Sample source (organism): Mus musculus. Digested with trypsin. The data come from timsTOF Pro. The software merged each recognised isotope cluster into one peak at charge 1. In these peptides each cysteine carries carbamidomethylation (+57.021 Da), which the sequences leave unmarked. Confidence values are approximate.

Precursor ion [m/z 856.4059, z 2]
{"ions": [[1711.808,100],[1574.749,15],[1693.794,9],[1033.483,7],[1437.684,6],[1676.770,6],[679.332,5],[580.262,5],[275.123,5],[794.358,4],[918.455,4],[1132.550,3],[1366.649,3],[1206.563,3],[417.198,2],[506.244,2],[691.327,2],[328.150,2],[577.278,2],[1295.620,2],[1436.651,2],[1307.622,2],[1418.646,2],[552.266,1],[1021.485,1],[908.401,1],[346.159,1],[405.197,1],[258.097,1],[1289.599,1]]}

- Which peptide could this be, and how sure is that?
  HHAAYVN[+0.9840]NLNATEEK (confidence 99%)

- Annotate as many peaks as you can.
  precursor	1711.808
y14	1574.749
y9	1033.483
y13	1437.684
b6	679.332
b5	580.262
b2	275.123
b7	794.358
y8	918.455
y10	1132.550
y12	1366.649
b11	1206.563
b4	417.198
y4	506.244
y6	691.327
b3-H2O	328.150
y5	577.278
y11	1295.620
b13	1436.651
b12	1307.622
b13-H2O	1418.646
a5	552.266
b9	1021.485
b8	908.401
b3	346.159
y3	405.197
b12-H2O	1289.599

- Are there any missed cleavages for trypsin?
  Count: 0.

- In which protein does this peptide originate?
  Superoxide dismutase [Mn], mitochondrial (Sod2, P09671), residues 54 to 68.